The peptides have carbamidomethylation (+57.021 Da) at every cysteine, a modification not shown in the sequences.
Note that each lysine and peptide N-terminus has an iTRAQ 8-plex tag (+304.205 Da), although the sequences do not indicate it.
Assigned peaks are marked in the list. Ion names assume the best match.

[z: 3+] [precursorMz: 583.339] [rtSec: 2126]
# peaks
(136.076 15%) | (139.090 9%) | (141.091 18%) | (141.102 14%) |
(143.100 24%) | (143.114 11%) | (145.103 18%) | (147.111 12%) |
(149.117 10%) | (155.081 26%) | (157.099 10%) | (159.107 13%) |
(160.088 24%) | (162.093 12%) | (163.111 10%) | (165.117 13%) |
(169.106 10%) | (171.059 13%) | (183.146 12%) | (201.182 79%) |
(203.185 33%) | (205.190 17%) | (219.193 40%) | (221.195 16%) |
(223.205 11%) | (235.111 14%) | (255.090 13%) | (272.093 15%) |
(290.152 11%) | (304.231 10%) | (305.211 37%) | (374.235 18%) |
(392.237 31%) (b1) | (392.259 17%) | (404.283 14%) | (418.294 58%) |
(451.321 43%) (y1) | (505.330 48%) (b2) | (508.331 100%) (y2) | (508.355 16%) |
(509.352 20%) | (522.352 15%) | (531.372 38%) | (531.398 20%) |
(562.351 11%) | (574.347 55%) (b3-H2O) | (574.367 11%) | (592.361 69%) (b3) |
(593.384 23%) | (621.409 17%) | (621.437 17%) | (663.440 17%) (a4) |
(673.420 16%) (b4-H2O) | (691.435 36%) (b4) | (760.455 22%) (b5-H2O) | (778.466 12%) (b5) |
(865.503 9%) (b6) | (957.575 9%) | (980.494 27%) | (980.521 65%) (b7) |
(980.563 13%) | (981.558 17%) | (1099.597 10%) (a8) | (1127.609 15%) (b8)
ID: SLSVSSDFLGK
Reliability: 99%
Molecular formula: C64[13C]14H130N18[15N]2O24
Theoretical neutral mass: 1746.9977 Da
Matched intensity: 37%
Bonds covered: 10 of 10
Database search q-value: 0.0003
Observed mass: 1746.995 Da
Order taken from the database: none

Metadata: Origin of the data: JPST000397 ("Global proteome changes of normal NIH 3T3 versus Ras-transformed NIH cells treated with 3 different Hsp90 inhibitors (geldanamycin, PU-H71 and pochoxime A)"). The sample was taken from Mus musculus. Experimental condition: material: cultured fibroblast cells; time: 24 h treatment; medium: DMEM with 10% fetal bovine serum; mixed in run: normal NIH-3T3 and Ras-transformed NIH-3T3 cells treated with vehicle (DMSO), geldanamycin, PU-H71 or pochoxime A. The digest was prepared with trypsin. What were the spectra measured on? TripleTOF 5600.